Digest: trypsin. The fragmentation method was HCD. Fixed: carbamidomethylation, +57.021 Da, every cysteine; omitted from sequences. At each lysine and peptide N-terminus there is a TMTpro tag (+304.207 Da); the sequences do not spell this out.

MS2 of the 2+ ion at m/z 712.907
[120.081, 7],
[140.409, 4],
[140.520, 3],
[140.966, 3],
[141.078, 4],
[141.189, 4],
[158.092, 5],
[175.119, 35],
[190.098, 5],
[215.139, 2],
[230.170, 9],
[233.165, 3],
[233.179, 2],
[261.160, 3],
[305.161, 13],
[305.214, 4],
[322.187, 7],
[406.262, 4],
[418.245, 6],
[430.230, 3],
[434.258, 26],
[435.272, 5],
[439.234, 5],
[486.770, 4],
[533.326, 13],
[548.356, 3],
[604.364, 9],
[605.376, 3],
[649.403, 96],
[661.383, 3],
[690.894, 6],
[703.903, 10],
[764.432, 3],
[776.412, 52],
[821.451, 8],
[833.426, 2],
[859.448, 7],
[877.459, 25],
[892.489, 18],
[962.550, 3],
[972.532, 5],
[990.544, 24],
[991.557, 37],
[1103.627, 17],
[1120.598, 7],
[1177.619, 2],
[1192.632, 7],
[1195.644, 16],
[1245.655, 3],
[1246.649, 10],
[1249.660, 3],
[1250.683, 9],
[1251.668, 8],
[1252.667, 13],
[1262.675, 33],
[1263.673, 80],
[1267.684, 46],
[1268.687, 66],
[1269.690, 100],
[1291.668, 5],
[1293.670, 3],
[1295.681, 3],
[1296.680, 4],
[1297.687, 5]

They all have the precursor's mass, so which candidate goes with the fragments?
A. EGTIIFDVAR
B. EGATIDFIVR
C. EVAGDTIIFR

It's C: EVAGDTIIFR. Tally of matched b and y ions: 4 for A, 4 for B and 17 for C.

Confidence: 99%
Fragment ions: F immonium = 120.081, y1-NH3 = 158.092, y1 = 175.119, int(TI) = 215.139, int(IF-CO) = 233.165, int(IF) = 261.160, y2-NH3 = 305.161, whole tag = 305.214, y2 = 322.187, a1 = 406.262, y3-NH3 = 418.245, b1 = 434.258, y3 = 435.272, b2 = 533.326, y4 = 548.356, b3 = 604.364, y5 = 649.403, b4 = 661.383, prec-H2O++ = 703.903, y6 = 764.432, b5 = 776.412, y7 = 821.451, b6-H2O = 859.448, b6 = 877.459, y8 = 892.489, a7 = 962.550, b7-H2O = 972.532, b7 = 990.544, y9 = 991.557, b8 = 1103.627